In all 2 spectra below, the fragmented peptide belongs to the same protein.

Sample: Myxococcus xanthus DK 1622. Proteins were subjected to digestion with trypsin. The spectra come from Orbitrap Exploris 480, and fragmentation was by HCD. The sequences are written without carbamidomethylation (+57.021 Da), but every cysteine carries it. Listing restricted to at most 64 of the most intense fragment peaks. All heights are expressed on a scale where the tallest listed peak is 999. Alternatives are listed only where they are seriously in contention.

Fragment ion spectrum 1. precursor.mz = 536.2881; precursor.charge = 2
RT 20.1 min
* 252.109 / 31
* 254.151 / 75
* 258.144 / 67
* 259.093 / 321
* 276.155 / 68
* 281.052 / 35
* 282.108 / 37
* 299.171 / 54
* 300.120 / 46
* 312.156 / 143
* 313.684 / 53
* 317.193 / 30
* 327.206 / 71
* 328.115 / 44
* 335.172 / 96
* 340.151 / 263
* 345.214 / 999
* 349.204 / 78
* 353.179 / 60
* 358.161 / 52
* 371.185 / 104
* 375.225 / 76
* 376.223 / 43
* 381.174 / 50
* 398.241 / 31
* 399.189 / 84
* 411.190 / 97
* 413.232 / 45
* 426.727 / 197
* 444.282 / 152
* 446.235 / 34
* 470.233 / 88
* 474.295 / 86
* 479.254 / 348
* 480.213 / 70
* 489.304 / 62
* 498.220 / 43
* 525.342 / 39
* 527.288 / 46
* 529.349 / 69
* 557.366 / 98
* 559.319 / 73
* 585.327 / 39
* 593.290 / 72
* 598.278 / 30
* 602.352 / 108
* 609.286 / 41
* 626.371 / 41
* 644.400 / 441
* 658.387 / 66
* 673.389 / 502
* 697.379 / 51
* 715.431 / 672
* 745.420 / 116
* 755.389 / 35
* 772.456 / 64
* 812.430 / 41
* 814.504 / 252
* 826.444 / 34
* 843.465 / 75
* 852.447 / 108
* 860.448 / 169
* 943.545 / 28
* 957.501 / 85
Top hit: [Gln->pyro-Glu]-QSTVAQVVEK (confidence 99%)
Fragment matches:
258.144: y2-18
276.155: y2
282.108: b3-18
300.120: b3
375.225: y3
381.174: b4-18
399.189: b4
474.295: y4
527.288: precursor-18(2+)
585.327: y5-17
598.278: b6
602.352: y5
673.389: y6
772.456: y7
Apparently also in the isolation window: EEVASLVPTK, 2+, precursor 536.80. Ions: b2 259.093, y3 345.214, b3 358.161, y4 444.282, y5 557.366, y6 644.400, y8 814.504, y9 943.545

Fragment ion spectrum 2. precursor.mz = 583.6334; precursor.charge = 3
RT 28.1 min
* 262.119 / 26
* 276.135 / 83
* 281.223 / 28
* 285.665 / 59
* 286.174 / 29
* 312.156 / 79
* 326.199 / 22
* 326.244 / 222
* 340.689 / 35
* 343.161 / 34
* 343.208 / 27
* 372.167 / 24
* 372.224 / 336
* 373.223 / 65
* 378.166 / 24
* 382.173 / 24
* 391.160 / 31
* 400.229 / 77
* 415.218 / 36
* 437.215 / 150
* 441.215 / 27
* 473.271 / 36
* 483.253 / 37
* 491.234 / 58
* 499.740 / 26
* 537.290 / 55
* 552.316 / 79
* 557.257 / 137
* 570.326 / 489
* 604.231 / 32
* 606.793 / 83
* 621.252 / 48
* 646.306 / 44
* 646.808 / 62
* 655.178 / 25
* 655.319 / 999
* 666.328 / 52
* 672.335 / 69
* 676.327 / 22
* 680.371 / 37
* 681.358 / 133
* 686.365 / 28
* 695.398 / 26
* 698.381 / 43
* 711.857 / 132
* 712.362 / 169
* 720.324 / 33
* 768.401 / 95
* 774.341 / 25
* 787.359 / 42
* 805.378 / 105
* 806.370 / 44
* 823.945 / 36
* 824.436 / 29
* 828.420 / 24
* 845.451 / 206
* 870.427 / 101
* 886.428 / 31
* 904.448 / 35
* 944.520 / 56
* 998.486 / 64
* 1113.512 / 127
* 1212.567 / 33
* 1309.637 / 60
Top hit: AITEFNEVFQPTPGAK (confidence 99%)
Fragment matches:
285.665: y6(2+)
286.174: b3
340.689: y7-18(2+)
343.161: internal-NEV
372.224: y4
378.166: internal-TEF
391.160: internal-EFN
415.218: b4
473.271: y5
537.290: y10(2+)
552.316: y6-18
570.326: y6
676.327: b6
680.371: y7-18
681.358: y7-17
698.381: y7
787.359: b7-18
805.378: b7
828.420: y8-17
845.451: y8
886.428: b8-18
904.448: b8
944.520: y9
Apparently also in the isolation window: LVILPVDQGFEHGPAR, 3+, precursor 583.32. Ions: b3 326.244, y3 343.208, y4 400.229, y6 666.328, y8 870.427, y9 998.486, y10 1113.512, y11 1212.567

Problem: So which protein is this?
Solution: ATP synthase subunit alpha (atpA, Q1CWT2).

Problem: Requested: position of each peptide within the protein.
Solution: QSTVAQVVEK (202-211), AITEFNEVFQPTPGAK (499-514).

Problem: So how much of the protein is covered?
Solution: Coverage by residue: 26 of 515 (5%).